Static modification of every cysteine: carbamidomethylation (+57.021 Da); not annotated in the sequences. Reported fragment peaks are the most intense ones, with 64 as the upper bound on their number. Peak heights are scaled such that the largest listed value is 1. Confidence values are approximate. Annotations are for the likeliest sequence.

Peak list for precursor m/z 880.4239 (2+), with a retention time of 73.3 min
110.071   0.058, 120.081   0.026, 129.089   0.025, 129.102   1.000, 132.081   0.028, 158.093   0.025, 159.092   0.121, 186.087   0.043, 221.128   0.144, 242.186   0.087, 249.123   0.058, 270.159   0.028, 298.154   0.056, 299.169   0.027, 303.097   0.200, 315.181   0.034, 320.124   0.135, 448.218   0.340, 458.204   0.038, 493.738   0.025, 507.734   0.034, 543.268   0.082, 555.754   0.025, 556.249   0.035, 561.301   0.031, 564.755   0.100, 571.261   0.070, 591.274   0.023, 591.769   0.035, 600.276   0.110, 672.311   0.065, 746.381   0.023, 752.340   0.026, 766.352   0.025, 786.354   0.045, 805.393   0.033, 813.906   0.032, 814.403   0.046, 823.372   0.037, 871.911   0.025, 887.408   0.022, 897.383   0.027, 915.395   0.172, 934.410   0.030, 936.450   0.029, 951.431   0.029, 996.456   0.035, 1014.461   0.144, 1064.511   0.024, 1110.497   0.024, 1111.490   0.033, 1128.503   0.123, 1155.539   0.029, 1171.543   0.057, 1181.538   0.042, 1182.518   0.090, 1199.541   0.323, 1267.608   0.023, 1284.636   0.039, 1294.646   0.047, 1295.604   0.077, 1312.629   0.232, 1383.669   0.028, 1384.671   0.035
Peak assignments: 110.07 [Imm-H], 120.08 [Imm-F], 158.09 [int. QG-CO], 159.09 [Imm-W], 186.09 [int. QG], 221.13 [a2], 242.19 [int. IK], 249.12 [b2], 299.17 [int. NAI], 315.18 [int. KW], 320.12 [y2], 448.22 [y3], 458.20 [b8++], 507.73 [b9++], 543.27 [a5], 555.75 [b10-H2O++], 556.25 [b10-NH3++], 561.30 [y4], 564.76 [b10++], 571.26 [b5], 591.27 [b11-H2O++], 591.77 [b11-NH3++], 600.28 [b11++], 672.31 [b6], 746.38 [y6], 786.35 [b7], 805.39 [b14-NH3++], 813.91 [b14++], 814.40 [b14++ isotope], 871.91 [precursor-NH3++], 897.38 [b8-H2O], 915.40 [b8], 996.46 [b9-H2O], 1014.46 [b9], 1110.50 [b10-H2O], 1111.49 [b10-NH3], 1128.50 [b10], 1171.54 [a11], 1181.54 [b11-H2O], 1182.52 [b11-NH3], 1199.54 [b11], 1284.64 [a12], 1295.60 [b12-NH3], 1312.63 [b12], 1383.67 [y12], 1384.67 [y12 isotope]
Potential peptides: {"TFQGHTNEVNAIKWD": "99%"}
Molecular formula: C78H114N22O25; Calculated monoisotopic mass: 1758.8325 Da; Precursor mass error: +0.4 ppm; Share of listed intensity explained: 67%; Backbone bonds with an ion: 12 of 14; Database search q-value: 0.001; Neutral mass: 1758.833 Da; Specificity: one end was not made by the enzyme

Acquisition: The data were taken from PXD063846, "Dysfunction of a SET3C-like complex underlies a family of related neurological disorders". Sample organism: Mus musculus. Recorded for this sample: strain: Flp-In T-REx 293; material: cells; genotype: TBLR1 knockout; treatment: bait: wild-type TBLR1-mCherry. Digestion of the proteins employed trypsin. The spectra were recorded with HCD fragmentation.